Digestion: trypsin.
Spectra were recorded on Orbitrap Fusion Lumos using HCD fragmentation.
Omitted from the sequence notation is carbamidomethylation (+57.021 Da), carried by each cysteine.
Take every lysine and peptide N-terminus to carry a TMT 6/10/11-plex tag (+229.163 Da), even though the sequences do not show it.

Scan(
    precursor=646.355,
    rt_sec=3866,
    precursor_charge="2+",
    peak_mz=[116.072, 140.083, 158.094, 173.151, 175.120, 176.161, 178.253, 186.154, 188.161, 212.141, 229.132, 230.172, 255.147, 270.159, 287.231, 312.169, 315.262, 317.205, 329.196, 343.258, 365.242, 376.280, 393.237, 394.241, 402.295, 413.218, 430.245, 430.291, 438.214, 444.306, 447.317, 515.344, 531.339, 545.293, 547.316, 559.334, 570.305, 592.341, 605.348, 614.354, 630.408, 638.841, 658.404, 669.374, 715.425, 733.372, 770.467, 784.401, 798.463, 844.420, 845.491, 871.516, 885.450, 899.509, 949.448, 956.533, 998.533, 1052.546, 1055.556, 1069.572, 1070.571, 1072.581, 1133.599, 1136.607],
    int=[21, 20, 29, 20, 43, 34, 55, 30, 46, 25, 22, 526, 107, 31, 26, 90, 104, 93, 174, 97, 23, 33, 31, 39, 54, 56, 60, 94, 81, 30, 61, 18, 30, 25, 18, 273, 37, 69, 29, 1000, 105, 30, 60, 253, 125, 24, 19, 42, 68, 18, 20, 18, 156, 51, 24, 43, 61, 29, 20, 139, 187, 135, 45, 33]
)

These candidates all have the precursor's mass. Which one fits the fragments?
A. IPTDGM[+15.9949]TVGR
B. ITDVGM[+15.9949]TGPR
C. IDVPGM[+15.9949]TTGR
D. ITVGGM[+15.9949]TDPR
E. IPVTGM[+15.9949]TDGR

Choice B (ITDVGM[+15.9949]TGPR).

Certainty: 99%
Peak annotations:
mz,ion
175.120,y(1)
329.196,y(3)
430.245,y(4)
733.372,y(7)
949.448,y(9)
343.258,b(1)
444.306,b(2)
559.334,b(3)
658.404,b(4)
715.425,b(5)
158.094,y(1)-NH3
255.147,y(2)-NH3
312.169,y(3)-NH3
413.218,y(4)-NH3
570.305,y(6)-CH4SO
669.374,y(7)-CH4SO
784.401,y(8)-CH4SO
885.450,y(9)-CH4SO
798.463,b(6)-CH4SO
899.509,b(7)-CH4SO
956.533,b(8)-CH4SO
315.262,a(1)
531.339,a(3)
630.408,a(4)
614.354,precursor-CH4SO^2
230.172,intact tag